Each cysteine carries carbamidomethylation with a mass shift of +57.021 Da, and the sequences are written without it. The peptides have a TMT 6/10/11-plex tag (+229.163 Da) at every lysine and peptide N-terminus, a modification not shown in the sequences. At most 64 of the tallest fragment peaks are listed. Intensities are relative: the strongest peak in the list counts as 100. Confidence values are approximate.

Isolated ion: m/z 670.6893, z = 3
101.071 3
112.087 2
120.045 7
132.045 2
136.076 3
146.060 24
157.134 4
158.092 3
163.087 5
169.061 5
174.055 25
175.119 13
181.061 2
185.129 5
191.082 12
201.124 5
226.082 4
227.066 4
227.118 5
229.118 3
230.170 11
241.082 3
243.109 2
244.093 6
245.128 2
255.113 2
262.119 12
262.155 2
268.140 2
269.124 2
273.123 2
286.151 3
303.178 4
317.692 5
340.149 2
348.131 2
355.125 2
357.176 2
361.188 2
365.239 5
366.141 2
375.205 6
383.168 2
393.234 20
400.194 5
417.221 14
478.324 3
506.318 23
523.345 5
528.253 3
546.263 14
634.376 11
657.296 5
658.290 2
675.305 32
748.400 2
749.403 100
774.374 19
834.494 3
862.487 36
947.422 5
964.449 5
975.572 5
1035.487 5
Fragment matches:
ion	m/z
y_1+	175.119
y_2+	303.178
y_3+	417.221
y_4+	546.263
y_5+	675.305
y_6+	774.374
y_7+	964.449
y_8+	1035.487
b_1+	393.234
b_2+	506.318
b_3+	634.376
b_4+	749.403
b_5+	862.487
b_6+	975.572
y_1-NH3+	158.092
y_2-NH3+	286.151
y_3-NH3+	400.194
y_4-H2O+	528.253
y_5-H2O+	657.296
y_7-NH3+	947.422
a_1+	365.239
a_2+	478.324
a_5+	834.494
internal-LA-CO	157.134
internal-LA	185.129
internal-DL-CO	201.124
internal-DL	229.118
internal-NQ	243.109
internal-QD	244.093
internal-AW(+3.99)	262.119
internal-LQD	357.176
internal-AW(+3.99)V	361.188
internal-LAW(+3.99)	375.205
imm(Q)	101.071
imm(R-NH3)	112.087
imm(Y)	136.076
tag ion	230.170
Likeliest peptide: YLQDLLAW(+3.99)VEENQR (confidence 90%)
Modified residues: oxidation to kynurenine on W8; Molecular formula: C87[13C]4H141N22[15N]O28; Intensity explained: 75%; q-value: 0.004; From protein: Plectin (Plec, Q9QXS1); Position in protein: 669-682; Taxon: Mus musculus; Neutral mass: 2009.046 Da

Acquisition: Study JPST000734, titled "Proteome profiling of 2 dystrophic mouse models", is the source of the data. organism=Mus musculus. Conditions of this sample: strain: C57BL/6 background; material: tibialis anterior muscle; health: mixed: healthy and Duchenne muscular dystrophy models; time: 16 weeks of age; multiplexed genotypes: wild type, mdx, mdx52 (3 mice each); fraction: IEF fraction 24. Protease for the digest: trypsin. Acquisition details: instrument Q Exactive, fragmentation HCD.